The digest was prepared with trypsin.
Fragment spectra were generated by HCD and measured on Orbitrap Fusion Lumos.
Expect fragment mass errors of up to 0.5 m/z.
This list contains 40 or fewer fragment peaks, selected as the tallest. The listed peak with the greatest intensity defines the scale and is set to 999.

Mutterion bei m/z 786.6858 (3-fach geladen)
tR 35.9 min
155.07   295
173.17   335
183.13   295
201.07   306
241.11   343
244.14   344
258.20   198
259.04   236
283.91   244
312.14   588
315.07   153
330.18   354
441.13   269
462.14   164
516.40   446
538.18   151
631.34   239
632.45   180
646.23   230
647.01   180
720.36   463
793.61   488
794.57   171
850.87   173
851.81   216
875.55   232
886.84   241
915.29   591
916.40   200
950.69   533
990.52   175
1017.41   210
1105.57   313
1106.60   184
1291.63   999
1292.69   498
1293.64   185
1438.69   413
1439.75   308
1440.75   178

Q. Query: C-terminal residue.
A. Lysine (K).

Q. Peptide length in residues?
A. Residue count: 21.

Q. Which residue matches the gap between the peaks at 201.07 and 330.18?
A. The gap is 129.11, which matches glutamate (E), residue mass 129.04.

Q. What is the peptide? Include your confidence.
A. EAEEAGADFFGEDDMIDKIQK, confident, 99%

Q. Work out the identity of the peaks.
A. 173.17: a(2), 183.13: b(2)-H2O, 201.07: b(2), 258.20: y(2)-NH3, 259.04: y(4)++, 312.14: b(3)-H2O, 330.18: b(3), 441.13: b(4)-H2O, 516.40: y(4), 631.34: y(5), 646.23: y(11)++, 793.61: y(13)++, 850.87: y(14)++, 875.55: y(7), 886.84: y(15)++, 915.29: y(16)++, 950.69: y(17)++, 990.52: y(8), 1105.57: y(9), 1291.63: y(11), 1292.69: y(11) 13C, 1438.69: y(12), 1439.75: y(12) 13C

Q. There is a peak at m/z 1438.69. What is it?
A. m/z 1438.69 is labelled y(12), which refers to the last 12 residues (FGEDDMIDKIQK), charge 1+.

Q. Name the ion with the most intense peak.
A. The ion at m/z 1291.63 is y(11), corresponding to the last 11 residues (GEDDMIDKIQK), charge 1+.